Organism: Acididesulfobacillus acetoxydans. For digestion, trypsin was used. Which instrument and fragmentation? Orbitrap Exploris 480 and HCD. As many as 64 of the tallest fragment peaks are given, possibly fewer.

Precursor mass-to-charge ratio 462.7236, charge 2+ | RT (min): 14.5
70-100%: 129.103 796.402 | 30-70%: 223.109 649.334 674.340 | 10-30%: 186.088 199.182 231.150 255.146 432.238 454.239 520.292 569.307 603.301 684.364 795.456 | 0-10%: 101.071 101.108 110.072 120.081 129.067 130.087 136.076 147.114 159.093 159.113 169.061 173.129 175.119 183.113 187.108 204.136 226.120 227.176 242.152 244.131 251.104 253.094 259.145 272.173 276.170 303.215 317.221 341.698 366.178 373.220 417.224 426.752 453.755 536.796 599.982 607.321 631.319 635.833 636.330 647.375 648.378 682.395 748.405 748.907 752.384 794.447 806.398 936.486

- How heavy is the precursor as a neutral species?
  It is 923.433 Da, since (m/z − 1.00728) × 2 gives that value.

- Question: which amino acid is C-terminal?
  The residue is arginine (R).

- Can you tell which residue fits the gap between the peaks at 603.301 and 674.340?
  The distance between the peaks is 71.039, which fits the residue mass of alanine (A), 71.037.

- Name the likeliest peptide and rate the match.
  SYAWQNR
Posterior probability: 0.90
Close rivals: n/a

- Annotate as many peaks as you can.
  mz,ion
223.11,a2
674.34,y5
603.30,y4
251.10,b2
175.12,y1
417.22,y3
136.08,Imm-Y
159.09,Imm-W
101.07,Imm-Q
Probably co-isolated: AGLLHDIGK, charge 2, m/z 462.27; its peaks: b2 129.07, y1 147.11, y2 204.14, b3 242.15, y3 317.22, y5 569.31, b6 607.32, y6 682.40